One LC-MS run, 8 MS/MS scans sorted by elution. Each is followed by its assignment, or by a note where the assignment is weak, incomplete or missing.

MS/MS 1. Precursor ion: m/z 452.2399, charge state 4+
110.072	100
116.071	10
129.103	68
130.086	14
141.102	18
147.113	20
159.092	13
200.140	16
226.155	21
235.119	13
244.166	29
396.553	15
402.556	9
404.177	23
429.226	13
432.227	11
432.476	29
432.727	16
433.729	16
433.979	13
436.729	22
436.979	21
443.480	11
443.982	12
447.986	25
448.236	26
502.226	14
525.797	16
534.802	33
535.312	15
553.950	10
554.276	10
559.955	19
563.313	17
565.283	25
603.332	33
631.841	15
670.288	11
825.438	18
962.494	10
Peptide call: K[Carbamidomethyl]DNSVHWERPQKPK
Match probability: 20%
Lower-ranked matches: KDNSVHWERPQK[Carbamidomethyl]PK (5%); [Carbamidomethyl]-KDNSVHWERPQKPK (5%)
Positional isomers that this scan does not fully resolve.
Precursor neutral mass: 1804.930 Da
Identified fragments (first sequence):
- 110.07: H immonium
- 129.10: y1-H2O+
- 130.09: y1-NH3+
- 147.11: y1+
- 159.09: W immonium
- 226.16: y2-H2O+
- 244.17: y2+
- 402.56: y9+++
- 447.99: p-NH3++++
- 448.24: p-NH3++++ 13C
- 502.23: b4+
- 525.80: y8-H2O++
- 534.80: y8++
- 553.95: b13+++
- 603.33: y9++

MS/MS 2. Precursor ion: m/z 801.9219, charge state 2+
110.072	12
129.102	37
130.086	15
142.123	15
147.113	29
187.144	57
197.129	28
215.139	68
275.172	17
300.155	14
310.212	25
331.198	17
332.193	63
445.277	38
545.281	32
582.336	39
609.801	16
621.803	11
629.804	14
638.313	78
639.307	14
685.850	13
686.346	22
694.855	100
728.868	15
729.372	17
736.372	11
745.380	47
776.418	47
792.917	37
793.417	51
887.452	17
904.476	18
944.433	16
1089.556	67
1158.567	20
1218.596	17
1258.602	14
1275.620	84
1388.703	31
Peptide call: LTIGEGQQH[Carbamidomethyl]HLGGAK
Match probability: 75%
Precursor neutral mass: 1601.829 Da
Identified fragments:
- 110.07: H immonium
- 129.10: y1-H2O+
- 130.09: y1-NH3+
- 147.11: y1+
- 187.14: a2+
- 197.13: b2-H2O+
- 215.14: b2+
- 275.17: y3+
- 300.16: internal IGE
- 310.21: b3-H2O+
- 332.19: y4+
- 445.28: y5+
- 545.28: y10++
- 582.34: y6+
- 609.80: y11++
- 629.80: y12-NH3++
- 638.31: y12++
- 685.85: y13-H2O++
- 686.35: y13-NH3++
- 694.86: y13++
- 728.87: b14++
- 729.37: b14++ 13C
- 736.37: y14-H2O++
- 745.38: y14++
- 776.42: y7+
- 792.92: p-H2O++
- 793.42: p-H2O++ 13C
- 887.45: y8-NH3+
- 904.48: y8+
- 1089.56: y10+
- 1158.57: b10+
- 1218.60: y11+
- 1258.60: y12-NH3+
- 1275.62: y12+
- 1388.70: y13+

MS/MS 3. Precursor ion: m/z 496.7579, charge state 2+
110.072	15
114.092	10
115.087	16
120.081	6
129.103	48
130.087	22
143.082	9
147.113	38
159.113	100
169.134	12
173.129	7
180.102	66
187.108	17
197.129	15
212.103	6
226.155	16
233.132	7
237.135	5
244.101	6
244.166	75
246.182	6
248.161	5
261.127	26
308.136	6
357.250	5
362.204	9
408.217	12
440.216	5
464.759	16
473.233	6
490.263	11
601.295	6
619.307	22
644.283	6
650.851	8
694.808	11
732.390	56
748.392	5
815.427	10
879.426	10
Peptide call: LM[Oxidation]IEQNTK
Match probability: 99%
Formula: C41H73N11O15S
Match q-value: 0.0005
Precursor neutral mass: 991.501 Da
Order taken from the database: none
Identified fragments:
- 129.10: y1-H2O+
- 130.09: y1-NH3+
- 147.11: y1+
- 197.13: b2-CH4SO+
- 233.13: a2+
- 248.16: y2+
- 261.13: b2+
- 362.20: y3+
- 408.22: y7-CH4SO++
- 440.22: y7++
- 464.76: p-CH4SO++
- 473.23: y4-NH3+
- 490.26: y4+
- 601.30: y5-H2O+
- 619.31: y5+
- 732.39: y6+
- 815.43: y7-CH4SO+
- 879.43: y7+

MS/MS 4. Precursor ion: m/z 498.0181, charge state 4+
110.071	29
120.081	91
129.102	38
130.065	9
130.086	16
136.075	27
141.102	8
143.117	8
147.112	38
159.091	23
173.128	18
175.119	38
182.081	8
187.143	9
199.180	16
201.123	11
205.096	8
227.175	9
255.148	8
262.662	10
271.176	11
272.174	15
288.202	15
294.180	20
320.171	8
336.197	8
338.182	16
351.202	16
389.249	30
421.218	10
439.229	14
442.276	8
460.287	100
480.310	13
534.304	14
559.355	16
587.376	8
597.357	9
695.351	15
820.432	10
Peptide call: SLHTLFGDK[Carbamidomethyl]LC[Carbamidomethyl]TVATLR
Match probability: 65%
Precursor neutral mass: 1988.043 Da
Identified fragments:
- 110.07: H immonium
- 120.08: F immonium
- 173.13: a2+
- 175.12: y1+
- 201.12: b2+
- 205.10: internal FG
- 271.18: y2-NH3+
- 288.20: y2+
- 320.17: b3-H2O+
- 338.18: b3+
- 389.25: y3+
- 421.22: b4-H2O+
- 439.23: b4+
- 442.28: y4-H2O+
- 460.29: y4+
- 534.30: b5-H2O+
- 559.36: y5+
- 820.43: y7+

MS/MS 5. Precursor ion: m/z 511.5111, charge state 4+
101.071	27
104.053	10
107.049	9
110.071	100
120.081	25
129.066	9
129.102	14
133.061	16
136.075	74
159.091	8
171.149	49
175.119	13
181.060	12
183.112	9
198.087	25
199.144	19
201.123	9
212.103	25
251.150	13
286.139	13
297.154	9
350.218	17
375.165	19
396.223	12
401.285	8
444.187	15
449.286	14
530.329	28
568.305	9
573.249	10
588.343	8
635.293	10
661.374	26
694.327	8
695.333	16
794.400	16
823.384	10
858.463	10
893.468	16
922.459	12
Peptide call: NNK[Carbamidomethyl]DSHSLTTNIMEILR
Match probability: 20%
Lower-ranked matches: [Carbamidomethyl]-NNKDSHSLTTNIMEILR (10%); NNKDSH[Carbamidomethyl]SLTTNIMEILR (5%)
Positional isomers that this scan does not fully resolve.
Precursor neutral mass: 2042.015 Da
Identified fragments (first sequence):
- 104.05: M immonium
- 110.07: H immonium
- 175.12: y1+
- 401.29: y3+
- 530.33: y4+
- 635.29: b11++
- 661.37: y5+

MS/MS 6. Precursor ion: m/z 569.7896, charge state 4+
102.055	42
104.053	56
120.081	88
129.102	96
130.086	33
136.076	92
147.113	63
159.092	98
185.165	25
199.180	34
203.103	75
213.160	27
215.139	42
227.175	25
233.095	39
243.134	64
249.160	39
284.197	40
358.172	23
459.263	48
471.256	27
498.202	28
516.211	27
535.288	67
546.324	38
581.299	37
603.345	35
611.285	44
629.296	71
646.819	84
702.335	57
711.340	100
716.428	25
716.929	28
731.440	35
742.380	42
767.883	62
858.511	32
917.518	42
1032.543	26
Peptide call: MGPTELLIEMEDWKGDK[Carbamidomethyl]VK
Match probability: 40%
Lower-ranked matches: MGPTELLIEMEDWK[Carbamidomethyl]GDKVK (30%)
Positional isomers that this scan does not fully resolve.
Precursor neutral mass: 2275.129 Da
Identified fragments (first sequence):
- 102.06: E immonium
- 104.05: M immonium
- 129.10: y1-H2O+
- 130.09: y1-NH3+
- 147.11: y1+
- 159.09: W immonium
- 199.18: internal LL-CO
- 215.14: internal EL-CO
- 227.18: internal LL
- 243.13: internal EL
- 358.17: internal GDK[Carbamidomethyl]
- 459.26: y7++
- 498.20: b5-H2O+
- 516.21: b5+
- 546.32: y4+
- 581.30: y9++
- 603.35: y5+
- 611.29: b6-H2O+
- 629.30: b6+
- 646.82: y10++
- 702.34: y11-H2O++
- 711.34: y11++
- 731.44: y6+
- 742.38: b7+
- 767.88: y12++
- 917.52: y7+
- 1032.54: y8+

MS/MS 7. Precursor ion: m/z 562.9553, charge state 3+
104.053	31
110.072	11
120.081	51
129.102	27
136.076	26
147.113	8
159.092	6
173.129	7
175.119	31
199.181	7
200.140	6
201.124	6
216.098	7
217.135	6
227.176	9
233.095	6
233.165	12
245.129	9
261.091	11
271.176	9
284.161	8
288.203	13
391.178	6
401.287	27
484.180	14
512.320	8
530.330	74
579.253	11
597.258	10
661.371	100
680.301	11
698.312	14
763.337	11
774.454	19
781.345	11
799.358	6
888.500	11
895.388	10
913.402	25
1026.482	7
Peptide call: DSH[Carbamidomethyl]SLTTNIMEILR
Match probability: 35%
Lower-ranked matches: [Carbamidomethyl]-DSHSLTTNIMEILR (30%); D[Carbamidomethyl]SHSLTTNIMEILR (5%)
Positional isomers that this scan does not fully resolve.
Precursor neutral mass: 1685.844 Da
Identified fragments (first sequence):
- 104.05: M immonium
- 110.07: H immonium
- 173.13: internal SL-CO
- 175.12: y1+
- 199.18: internal IL-CO
- 201.12: internal SL
- 216.10: internal TN
- 227.18: internal IL
- 233.10: internal ME-CO
- 261.09: internal ME
- 271.18: y2-NH3+
- 288.20: y2+
- 391.18: b7-H2O++
- 401.29: y3+
- 484.18: b4+
- 512.32: y4-H2O+
- 530.33: y4+
- 579.25: b5-H2O+
- 597.26: b5+
- 661.37: y5+
- 680.30: b6-H2O+
- 698.31: b6+
- 774.45: y6+
- 781.35: b7-H2O+
- 799.36: b7+
- 888.50: y7+
- 895.39: b8-H2O+
- 913.40: b8+
- 1026.48: b9+

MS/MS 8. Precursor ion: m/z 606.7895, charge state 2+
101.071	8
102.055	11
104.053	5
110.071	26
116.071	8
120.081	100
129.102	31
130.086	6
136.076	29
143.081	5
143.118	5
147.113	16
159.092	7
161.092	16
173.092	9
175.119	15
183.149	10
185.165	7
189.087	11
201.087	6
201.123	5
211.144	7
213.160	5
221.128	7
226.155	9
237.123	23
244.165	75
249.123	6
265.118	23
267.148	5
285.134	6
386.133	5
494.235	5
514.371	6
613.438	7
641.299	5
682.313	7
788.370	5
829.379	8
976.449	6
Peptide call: TSDQIHFFFA
Match probability: 65%
Precursor neutral mass: 1211.564 Da
Identified fragments:
- 101.07: Q immonium
- 110.07: H immonium
- 120.08: F immonium
- 161.09: a2+
- 189.09: b2+
- 237.12: y2+
- 494.24: internal DQIH
- 682.31: b6+
- 829.38: b7+
- 976.45: b8+

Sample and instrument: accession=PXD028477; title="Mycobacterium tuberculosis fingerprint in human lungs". Species in the dataset: Homo sapiens and Mycobacterium tuberculosis H37Rv. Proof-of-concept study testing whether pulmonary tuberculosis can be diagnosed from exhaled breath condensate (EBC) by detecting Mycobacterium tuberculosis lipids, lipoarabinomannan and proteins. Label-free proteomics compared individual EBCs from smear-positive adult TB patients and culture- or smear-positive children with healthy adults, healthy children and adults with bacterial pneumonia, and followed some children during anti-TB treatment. Recorded for this sample: material: exhaled breath condensate; extract: total protein, trypsin digest. The sample was digested using trypsin. Instrument: Q Exactive HF-X.